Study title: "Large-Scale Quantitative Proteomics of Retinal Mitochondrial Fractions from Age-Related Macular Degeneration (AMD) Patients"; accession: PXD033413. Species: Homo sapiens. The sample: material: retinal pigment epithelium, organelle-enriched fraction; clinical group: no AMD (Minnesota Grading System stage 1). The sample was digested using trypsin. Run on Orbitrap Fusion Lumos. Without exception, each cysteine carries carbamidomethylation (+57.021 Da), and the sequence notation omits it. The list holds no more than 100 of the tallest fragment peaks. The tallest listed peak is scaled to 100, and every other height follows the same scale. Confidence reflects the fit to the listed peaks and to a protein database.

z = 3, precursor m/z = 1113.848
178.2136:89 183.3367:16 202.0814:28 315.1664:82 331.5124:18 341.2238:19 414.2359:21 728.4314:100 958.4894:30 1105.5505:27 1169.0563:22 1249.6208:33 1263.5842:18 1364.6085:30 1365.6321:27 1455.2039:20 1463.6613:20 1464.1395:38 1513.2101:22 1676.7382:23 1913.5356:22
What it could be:
- NSLVSENEMMNEKLDQLDGSFDDPNTVVAK | very likely, 90%
Monoisotopic mass: 3338.5283 Da
Explained intensity: 56%
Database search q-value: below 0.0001
Protein: Protein Hook homolog 1 (HOOK1, Q9UJC3)
Neutral mass: 3338.522 Da
Order taken from the database: N1-S2, S5-L17, G19-S20, P24-K30
Peaks accounted for: 728.4314 is y_7+; 958.4894 is y_9+; 1105.5505 is y_10+; 1249.6208 is y_12+; 1364.6085 is y_13+; 1463.6613 is y_26++; 1513.2101 is y_27++; 202.0814 is b_2+; 315.1664 is b_3+; 414.2359 is b_4+